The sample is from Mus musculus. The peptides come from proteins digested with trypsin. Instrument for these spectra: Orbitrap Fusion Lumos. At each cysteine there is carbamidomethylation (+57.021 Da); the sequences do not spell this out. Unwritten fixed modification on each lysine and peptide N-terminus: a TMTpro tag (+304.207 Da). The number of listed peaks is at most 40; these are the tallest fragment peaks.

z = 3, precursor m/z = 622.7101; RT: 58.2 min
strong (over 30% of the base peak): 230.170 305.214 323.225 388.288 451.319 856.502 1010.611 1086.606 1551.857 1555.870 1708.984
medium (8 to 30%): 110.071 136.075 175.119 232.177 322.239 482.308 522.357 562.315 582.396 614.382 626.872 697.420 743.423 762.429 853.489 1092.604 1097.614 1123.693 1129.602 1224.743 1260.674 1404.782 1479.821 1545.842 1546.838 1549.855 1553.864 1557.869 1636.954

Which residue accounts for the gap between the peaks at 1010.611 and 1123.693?
They sit 113.082 apart, and that matches leucine or isoleucine (L/I) (residue mass 113.084).

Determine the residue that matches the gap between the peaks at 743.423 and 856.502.
Difference 113.079, in line with leucine or isoleucine (L/I) (residue mass 113.084).

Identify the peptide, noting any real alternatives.
KASDLEYK, 99%

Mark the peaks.
y1 (451.319) | b4 (1010.611) | intact tag (305.214) | y4 (856.502) | y2 (614.382) | Imm-Y (136.075) | b6^2 (626.872) | y7 (1129.602) | b5 (1123.693) | y3 (743.423)

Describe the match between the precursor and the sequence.
The mass error is +0.3 ppm, as the calculated m/z is 622.7099.

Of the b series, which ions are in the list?
b4, b5 and b6.

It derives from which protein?
U3 small nucleolar RNA-associated protein 6 homolog (Utp6, Q8VCY6), residues 36 to 43.

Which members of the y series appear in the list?
y1, y2, y3, y4 and y7.